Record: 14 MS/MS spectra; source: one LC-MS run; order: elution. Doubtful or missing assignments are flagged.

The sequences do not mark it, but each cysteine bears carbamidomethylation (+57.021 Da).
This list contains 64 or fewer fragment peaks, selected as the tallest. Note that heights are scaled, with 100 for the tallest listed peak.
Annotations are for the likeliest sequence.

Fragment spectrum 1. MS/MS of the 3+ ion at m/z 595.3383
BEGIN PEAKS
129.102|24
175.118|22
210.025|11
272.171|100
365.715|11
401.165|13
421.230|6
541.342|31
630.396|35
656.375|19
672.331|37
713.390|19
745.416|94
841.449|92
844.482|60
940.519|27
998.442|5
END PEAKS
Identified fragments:
y1-H2O	129.102
b8²⁺	421.230
b5	541.342
y7	630.396
b6	656.375
b7	713.390
y8	745.416
b8	841.449
y9	844.482
b9	940.519
First choice: LRSALN(+0.98)GQVVDGGAGLKK (high, 90%)
PTMs: deamidation on N6
Cleavages seen: 7 of 17
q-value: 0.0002
Protein's organism: Pseudomonas putida

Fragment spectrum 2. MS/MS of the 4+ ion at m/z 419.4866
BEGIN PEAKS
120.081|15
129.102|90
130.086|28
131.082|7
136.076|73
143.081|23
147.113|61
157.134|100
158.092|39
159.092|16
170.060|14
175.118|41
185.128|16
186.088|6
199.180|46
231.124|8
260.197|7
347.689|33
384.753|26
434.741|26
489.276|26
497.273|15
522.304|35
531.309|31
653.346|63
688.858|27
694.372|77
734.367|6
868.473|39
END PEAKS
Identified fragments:
y1-H2O	129.102
y1-NH3	130.086
y1	147.113
a2	157.134
b2	185.128
y2	260.197
y8²⁺	434.741
y13³⁺	497.273
y12²⁺	688.858
y8	868.473
First choice: ALLNEKHPEDGPLLK isolated at M+1 (high, 90%)
PTMs: none
Cleavages seen: 5 of 14
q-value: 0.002
Protein's organism: Pseudomonas putida

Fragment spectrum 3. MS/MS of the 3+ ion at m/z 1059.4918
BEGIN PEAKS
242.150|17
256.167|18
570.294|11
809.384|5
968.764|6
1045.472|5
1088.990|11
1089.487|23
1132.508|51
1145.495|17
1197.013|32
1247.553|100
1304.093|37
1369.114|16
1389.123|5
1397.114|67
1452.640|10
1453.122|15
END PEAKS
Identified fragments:
internal IQ	242.150
b3	256.167
b6	570.294
y15²⁺	809.384
y19²⁺	1045.472
y20²⁺	1088.990
y20²⁺ isotope	1089.487
y21²⁺	1132.508
y22²⁺	1197.013
y23²⁺	1247.553
y24²⁺	1304.093
y26²⁺	1397.114
y27-NH3²⁺	1452.640
First choice: AAIQGELTESSTNEQAGAGIHQCTAEEFAR (high, 90%)
PTMs: only the fixed ones
Cleavages seen: 9 of 29
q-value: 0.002
Protein's organism: Pseudomonas putida

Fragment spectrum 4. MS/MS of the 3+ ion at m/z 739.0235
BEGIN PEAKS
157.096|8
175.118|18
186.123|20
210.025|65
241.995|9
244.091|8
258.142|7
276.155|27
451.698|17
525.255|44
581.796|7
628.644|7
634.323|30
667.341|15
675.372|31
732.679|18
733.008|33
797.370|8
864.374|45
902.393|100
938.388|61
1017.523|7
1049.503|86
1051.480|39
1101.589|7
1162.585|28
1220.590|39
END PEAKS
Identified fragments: nothing assigned
First choice: no peptide assigned

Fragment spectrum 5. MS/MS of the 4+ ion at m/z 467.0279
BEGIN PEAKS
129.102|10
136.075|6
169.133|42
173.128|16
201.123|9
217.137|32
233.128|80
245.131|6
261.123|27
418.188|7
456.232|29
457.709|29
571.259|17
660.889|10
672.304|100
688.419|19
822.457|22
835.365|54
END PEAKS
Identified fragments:
a2	217.137
b2	245.131
y13²⁺	660.889
y8	822.457
First choice: LMSLVSLGLKPSLHAAAR isolated at M+1 (low, 60%)

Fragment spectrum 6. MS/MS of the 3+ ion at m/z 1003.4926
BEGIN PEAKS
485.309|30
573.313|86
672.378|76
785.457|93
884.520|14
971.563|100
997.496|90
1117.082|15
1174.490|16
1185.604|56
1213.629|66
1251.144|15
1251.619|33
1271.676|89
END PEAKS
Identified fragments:
y6	573.313
y7	672.378
y8	785.457
y9	884.520
y10	971.563
p-NH3³⁺	997.496
y22²⁺	1117.082
b10	1174.490
y23²⁺	1185.604
y24²⁺	1251.144
y13	1271.676
First choice: NTYQMHNEGVLSAYKDNASVIVGNVAGR isolated at M+1 (high, 90%)
PTMs: none
Cleavages seen: 10 of 27
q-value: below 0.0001
Protein's organism: Pseudomonas putida

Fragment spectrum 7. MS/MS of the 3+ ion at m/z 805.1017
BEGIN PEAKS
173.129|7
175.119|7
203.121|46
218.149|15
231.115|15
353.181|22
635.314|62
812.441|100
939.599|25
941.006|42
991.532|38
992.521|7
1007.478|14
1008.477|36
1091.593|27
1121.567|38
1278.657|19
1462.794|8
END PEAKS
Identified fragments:
y1	175.119
a2	203.121
b2	231.115
y16²⁺	812.441
y19²⁺	941.006
y20²⁺	991.532
y22²⁺	1091.593
First choice: MVSLTGSIPTGAHIISATADSVKR isolated at M+1 (low, 60%)

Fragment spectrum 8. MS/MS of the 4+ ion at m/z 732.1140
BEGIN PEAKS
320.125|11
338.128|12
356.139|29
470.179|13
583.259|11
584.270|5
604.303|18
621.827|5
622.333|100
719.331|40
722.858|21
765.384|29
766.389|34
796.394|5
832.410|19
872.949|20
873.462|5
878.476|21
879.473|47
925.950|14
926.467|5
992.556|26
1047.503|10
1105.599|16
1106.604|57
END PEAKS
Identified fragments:
y5	604.303
y6	719.331
b13²⁺	796.394
y7	832.410
b15²⁺	925.950
First choice: RAQLEQQMLDIHQMQLELDTAQER isolated at M+1 (very low, 35%); alternatively RAQLEQQMLDIEQMHLELDTAQER (very low, 15%); alternatively RAQLEQQMLDIQQMHLELDTAQER isolated at M+1 (very low, 10%)
More than one peptide fits the precursor and some of the fragments.

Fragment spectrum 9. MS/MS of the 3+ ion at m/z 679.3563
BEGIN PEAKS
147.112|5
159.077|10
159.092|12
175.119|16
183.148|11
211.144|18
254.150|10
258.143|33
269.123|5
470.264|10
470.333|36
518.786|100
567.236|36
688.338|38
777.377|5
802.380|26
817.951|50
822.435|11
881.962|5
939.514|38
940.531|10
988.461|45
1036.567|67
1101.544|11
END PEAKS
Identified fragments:
y1	147.112
b2	159.077
W immonium	159.092
internal LP-CO	183.148
internal LP	211.144
b3-H2O	269.123
y8²⁺	470.264
y4	470.333
y9²⁺	518.786
y8	939.514
y9	1036.567
First choice: GTQVAGWGELPPEQDPLLK isolated at M+1 (high, 90%)
PTMs: none
Cleavages seen: 5 of 18
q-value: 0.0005
Protein's organism: Pseudomonas putida

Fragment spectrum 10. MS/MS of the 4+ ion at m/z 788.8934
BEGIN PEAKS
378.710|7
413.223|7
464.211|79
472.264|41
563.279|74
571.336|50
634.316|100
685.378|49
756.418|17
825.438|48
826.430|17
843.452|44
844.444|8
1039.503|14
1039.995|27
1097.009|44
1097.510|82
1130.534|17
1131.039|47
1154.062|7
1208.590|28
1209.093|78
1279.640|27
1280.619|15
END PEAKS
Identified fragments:
b7²⁺	378.710
b8-H2O²⁺	413.223
y4	464.211
b4	472.264
y5	563.279
b5	571.336
y6	634.316
b6	685.378
b7	756.418
b8-H2O	825.438
b8-NH3	826.430
b8	843.452
First choice: RFPAVNASIDGSDIVYHGYADIGVAVSSDR isolated at M+1 (high, 90%)
PTMs: none
Cleavages seen: 8 of 29
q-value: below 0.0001
Protein's organism: Pseudomonas putida

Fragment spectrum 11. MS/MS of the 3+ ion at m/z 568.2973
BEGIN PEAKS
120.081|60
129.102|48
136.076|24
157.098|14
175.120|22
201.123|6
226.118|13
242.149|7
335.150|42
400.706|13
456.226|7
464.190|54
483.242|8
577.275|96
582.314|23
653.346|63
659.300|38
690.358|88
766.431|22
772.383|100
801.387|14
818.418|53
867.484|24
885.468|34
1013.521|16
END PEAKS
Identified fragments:
b3-H2O²⁺	120.081
y1	175.120
internal LQ	242.149
y2	335.150
y6-H2O²⁺	400.706
y3	464.190
y4	577.275
b7	659.300
y5	690.358
b8	772.383
y6-NH3	801.387
y6	818.418
b9	885.468
b10	1013.521
First choice: KGATGEN(+0.98)LLQLLECR (high, 95%)
PTMs: deamidation on N7
Cleavages seen: 8 of 14
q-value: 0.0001
Protein's organism: Pseudomonas putida

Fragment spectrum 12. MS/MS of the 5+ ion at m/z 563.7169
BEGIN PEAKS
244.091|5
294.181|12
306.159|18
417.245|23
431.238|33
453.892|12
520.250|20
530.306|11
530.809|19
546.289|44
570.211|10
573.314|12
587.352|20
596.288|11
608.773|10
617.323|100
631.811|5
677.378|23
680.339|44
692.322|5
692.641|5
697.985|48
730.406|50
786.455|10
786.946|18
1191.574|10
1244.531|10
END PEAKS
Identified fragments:
internal NE	244.091
y3	417.245
b10²⁺	530.809
y4	546.289
b11²⁺	587.352
y5	617.323
y6	730.406
First choice: SIGHDLKPVLIVAGNGLNEGVIAELER isolated at M+1 (moderate, 75%); alternatively SIGHDLKPVLIVAGN(+0.98)GLNEGVIAELER (very low, 10%)
The 1 Da shift has two readings: isotope or deamidation.
Protein's organism: Pseudomonas putida

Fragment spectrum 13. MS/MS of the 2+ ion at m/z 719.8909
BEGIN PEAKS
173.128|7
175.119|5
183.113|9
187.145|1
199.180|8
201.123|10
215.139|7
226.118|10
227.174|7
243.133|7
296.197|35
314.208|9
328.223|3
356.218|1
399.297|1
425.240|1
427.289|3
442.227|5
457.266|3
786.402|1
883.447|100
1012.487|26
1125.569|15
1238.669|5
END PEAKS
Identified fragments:
a2	173.128
y1	175.119
b2-H2O	183.113
internal TL-CO	187.145
internal LL-CO	199.180
b2	201.123
internal TL	215.139
internal LL	227.174
internal LE	243.133
b3-H2O	296.197
b3	314.208
internal TLL	328.223
internal LLE	356.218
a4	399.297
b4	427.289
y7²⁺	442.227
internal TLLE	457.266
y6	786.402
y7	883.447
y8	1012.487
y9	1125.569
y10	1238.669
First choice: VTLLEPGMYIFR (low, 50%); alternatively VTLLEPGM(+15.99)FIFR (low, 45%)
More than one peptide fits the precursor and some of the fragments.

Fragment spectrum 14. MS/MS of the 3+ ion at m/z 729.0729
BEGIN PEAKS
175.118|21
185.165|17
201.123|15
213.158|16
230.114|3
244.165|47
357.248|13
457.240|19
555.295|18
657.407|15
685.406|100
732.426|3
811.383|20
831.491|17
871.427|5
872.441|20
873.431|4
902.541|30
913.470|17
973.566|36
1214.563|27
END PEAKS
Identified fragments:
b2	230.114
y2	244.165
y3	357.248
b8²⁺	457.240
y6	732.426
y7	831.491
y8	902.541
b8	913.470
y9	973.566
First choice: TQDQLKQAVAQAAVDFILPK isolated at M+1 (high, 90%)
PTMs: none
Cleavages seen: 8 of 19
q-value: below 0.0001
Protein's organism: Pseudomonas putida

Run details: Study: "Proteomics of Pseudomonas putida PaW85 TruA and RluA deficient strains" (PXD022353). Sample from Pseudomonas putida KT2440. Sample details: strain: PaW85 (KT2440 isogenic); material: whole cells; genotype: wild type; medium: M9 glucose + casamino acids; time: mid-log phase. Protein cleavage by trypsin. The experiment used LTQ Orbitrap XL as its mass spectrometer.